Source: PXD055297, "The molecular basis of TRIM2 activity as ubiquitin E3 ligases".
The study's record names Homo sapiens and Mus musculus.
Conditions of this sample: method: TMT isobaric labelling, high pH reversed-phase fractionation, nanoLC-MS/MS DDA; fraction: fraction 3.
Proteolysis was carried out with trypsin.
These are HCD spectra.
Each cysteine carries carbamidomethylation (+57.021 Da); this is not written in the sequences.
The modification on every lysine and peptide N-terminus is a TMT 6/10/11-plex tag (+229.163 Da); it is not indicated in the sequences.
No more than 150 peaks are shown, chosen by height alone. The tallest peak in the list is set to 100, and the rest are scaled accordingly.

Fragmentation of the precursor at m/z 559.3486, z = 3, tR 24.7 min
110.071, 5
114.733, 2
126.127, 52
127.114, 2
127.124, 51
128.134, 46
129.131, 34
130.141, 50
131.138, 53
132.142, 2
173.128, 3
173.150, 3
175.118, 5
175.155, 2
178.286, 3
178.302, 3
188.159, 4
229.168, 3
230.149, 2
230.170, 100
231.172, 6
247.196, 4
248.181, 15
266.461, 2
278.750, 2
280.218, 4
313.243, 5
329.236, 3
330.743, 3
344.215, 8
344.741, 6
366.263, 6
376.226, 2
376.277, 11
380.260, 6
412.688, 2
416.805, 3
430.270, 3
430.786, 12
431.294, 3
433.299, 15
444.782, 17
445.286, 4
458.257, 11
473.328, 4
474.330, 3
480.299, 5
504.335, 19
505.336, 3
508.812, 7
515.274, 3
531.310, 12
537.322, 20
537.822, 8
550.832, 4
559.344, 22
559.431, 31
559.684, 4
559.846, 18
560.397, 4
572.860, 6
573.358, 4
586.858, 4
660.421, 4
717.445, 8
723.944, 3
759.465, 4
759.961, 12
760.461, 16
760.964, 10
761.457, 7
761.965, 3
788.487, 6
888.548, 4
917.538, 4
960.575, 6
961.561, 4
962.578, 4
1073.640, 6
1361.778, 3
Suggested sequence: KTAEAGGVAGK
Confidence: 99%
Not ruled out: none
PTMs: only the fixed ones
Precursor mass error: +0.2 ppm
Explained intensity: 64%
Protein: Poly [ADP-ribose] polymerase 1 (Parp1, P11103)
Residues: 87-97
Taxon: Mus musculus
Neutral mass: 1675.024 Da
Order not fixed by the main ion series: K1-T2
Fragment ions: y(1) = 376.277, y(2) = 433.299, y(3) = 504.335, y(5) = 660.421, y(6) = 717.445, y(7) = 788.487, y(8) = 917.538, b(2)++ = 344.741, b(3)++ = 380.260, b(4) = 888.548, b(4)++ = 444.782, b(5)++ = 480.299, b(6)++ = 508.812, b(7) = 1073.640, b(7)++ = 537.322, b(8)++ = 586.858, cleaved tag = 230.170, reporter = 126.127, reporter = 127.124, reporter = 128.134, reporter = 129.131, reporter = 130.141, reporter = 131.138, reporter isotope = 132.142, cleaved tag isotope = 231.172, b(4)++ isotope = 445.286, y(3) isotope = 505.336, b(7)++ isotope = 537.822